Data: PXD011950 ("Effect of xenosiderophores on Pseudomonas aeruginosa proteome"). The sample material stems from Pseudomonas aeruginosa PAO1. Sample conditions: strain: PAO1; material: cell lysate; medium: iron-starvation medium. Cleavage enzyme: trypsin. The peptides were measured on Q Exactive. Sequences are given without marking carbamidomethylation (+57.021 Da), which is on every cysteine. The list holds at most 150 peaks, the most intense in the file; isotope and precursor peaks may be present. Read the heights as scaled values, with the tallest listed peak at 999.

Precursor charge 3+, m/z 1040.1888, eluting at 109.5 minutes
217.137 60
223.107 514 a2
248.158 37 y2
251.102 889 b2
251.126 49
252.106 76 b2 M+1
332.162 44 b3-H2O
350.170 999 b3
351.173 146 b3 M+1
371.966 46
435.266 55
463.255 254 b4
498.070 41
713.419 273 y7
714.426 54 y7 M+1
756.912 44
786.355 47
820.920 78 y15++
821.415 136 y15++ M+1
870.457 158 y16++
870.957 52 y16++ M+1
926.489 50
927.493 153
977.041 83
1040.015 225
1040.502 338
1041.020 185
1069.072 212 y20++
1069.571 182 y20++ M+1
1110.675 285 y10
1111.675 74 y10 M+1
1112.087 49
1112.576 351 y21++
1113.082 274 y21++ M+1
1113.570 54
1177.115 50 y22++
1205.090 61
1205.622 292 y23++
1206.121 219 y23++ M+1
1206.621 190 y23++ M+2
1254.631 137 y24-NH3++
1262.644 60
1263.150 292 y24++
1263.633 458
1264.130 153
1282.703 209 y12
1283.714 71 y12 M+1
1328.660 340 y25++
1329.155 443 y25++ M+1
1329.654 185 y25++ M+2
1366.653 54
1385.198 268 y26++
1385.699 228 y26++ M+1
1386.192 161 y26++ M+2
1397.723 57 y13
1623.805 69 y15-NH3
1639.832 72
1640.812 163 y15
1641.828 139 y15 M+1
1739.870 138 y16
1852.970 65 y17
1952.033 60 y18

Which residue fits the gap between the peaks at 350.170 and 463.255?
The residue matching the gap of 113.085 is leucine or isoleucine (L/I), residue mass 113.084.

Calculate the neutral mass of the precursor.
By the relation M = (m/z − 1.00728) × 3, M is 3117.545 Da.

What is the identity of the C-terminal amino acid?
Lysine, K.

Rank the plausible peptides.
* SYVLMDGESGQVLVENN[Deamidated]GDQRLPPASLTK (prob. 0.95)

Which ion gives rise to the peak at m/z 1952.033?
The identity of the m/z 1952.033 peak is y18: the last 18 residues (VLVENNGDQRLPPASLTK), charge 1+.

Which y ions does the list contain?
y2, y7, y10, y12, y13, y15, y16, y17, y18, y20, y21, y22, y23, y24, y25 and y26.

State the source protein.
serine-type D-Ala-D-Ala carboxypeptidase (dacC, G3XD74), residues 39 to 67.

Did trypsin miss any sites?
Missed after R21; count 1.